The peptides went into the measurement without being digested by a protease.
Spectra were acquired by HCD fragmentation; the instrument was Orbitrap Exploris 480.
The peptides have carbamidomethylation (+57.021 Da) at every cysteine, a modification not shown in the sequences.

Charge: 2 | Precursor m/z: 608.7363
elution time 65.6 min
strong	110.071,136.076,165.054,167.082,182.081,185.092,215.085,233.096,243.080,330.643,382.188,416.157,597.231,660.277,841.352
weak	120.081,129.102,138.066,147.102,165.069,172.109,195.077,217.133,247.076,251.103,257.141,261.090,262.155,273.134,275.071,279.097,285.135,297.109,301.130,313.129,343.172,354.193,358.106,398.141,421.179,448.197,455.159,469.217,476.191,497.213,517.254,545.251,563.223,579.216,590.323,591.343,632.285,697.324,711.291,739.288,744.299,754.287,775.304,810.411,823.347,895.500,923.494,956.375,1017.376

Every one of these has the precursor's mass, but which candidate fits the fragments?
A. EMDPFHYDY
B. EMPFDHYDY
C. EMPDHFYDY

Pick A, EMDPFHYDY. Matches (b and y ions) = 8 for A, 5 for B and 5 for C.

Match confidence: 99%
Marked peaks: 110.071 = immonium H; 120.081 = immonium F; 136.076 = immonium Y; 182.081 = y1; 233.096 = a2; 243.080 = b2-H2O; 247.076 = int. MD; 257.141 = int. FH-CO; 261.090 = b2; 273.134 = int. HY-CO; 279.097 = y2-H2O; 285.135 = int. FH; 297.109 = y2; 301.130 = int. HY; 358.106 = b3-H2O; 382.188 = int. PFH; 416.157 = int. HYD; 421.179 = y6 2+; 448.197 = int. FHY; 455.159 = b4-H2O; 497.213 = int. DPFH; 545.251 = int. PFHY; 563.223 = int. FHYD; 579.216 = y4-H2O; 597.231 = y4; 660.277 = int. PFHYD; 739.288 = b6-H2O; 744.299 = y5; 823.347 = y6-H2O; 841.352 = y6; 956.375 = y7; 1017.376 = b8-H2O